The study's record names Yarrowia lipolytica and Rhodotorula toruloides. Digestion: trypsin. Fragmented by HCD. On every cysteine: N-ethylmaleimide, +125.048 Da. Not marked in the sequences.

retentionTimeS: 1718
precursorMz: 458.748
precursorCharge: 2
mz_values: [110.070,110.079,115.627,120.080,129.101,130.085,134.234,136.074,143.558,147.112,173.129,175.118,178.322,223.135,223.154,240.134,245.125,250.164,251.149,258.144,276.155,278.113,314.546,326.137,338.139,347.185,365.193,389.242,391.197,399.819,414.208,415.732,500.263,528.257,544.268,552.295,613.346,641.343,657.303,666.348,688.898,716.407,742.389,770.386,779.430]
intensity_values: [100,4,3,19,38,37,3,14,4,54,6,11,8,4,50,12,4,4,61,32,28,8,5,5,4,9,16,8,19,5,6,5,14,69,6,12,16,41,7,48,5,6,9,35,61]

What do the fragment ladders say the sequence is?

Precursor m/z 458.748 at 2+ works out to 915.481 Da neutral mass.

The y series is read from the C-terminus and starts from water plus a proton (19.018):
y1 147.112: +128.094 = K
y2 276.155: +129.043 = E
y3 389.242: +113.087 = L/I
y4 552.295: +163.053 = Y
y5 666.348: +114.053 = N
y6 779.430: +113.082 = L/I
End of the y ladder to MH+: 137.06 = H

b ladder, read from the N-terminal end, beginning with a proton (1.007):
b2 251.149: +250.142 = a gap that could be H + L/I
b3 365.193: +114.044 = N
b4 528.257: +163.064 = Y
b5 641.343: +113.086 = L/I
b6 770.386: +129.043 = E
From the end of the b ladder to the whole peptide (MH+, less water): 128.09 = K

The peptide that matches is HLNYLEK, with a calculated mass of 915.481 Da. The mass differences alone cannot distinguish L from I.

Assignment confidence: 0.99
Peak identities: 110.070 [H immonium], 129.101 [y1-H2O], 130.085 [y1-NH3], 136.074 [Y immonium], 147.112 [y1], 223.154 [a2], 251.149 [b2], 258.144 [y2-H2O], 276.155 [y2], 278.113 [internal-NY], 347.185 [b3-H2O], 365.193 [b3], 389.242 [y3], 391.197 [internal-LNY], 500.263 [a4], 528.257 [b4], 552.295 [y4], 613.346 [a5], 641.343 [b5], 666.348 [y5], 742.389 [a6], 770.386 [b6], 779.430 [y6]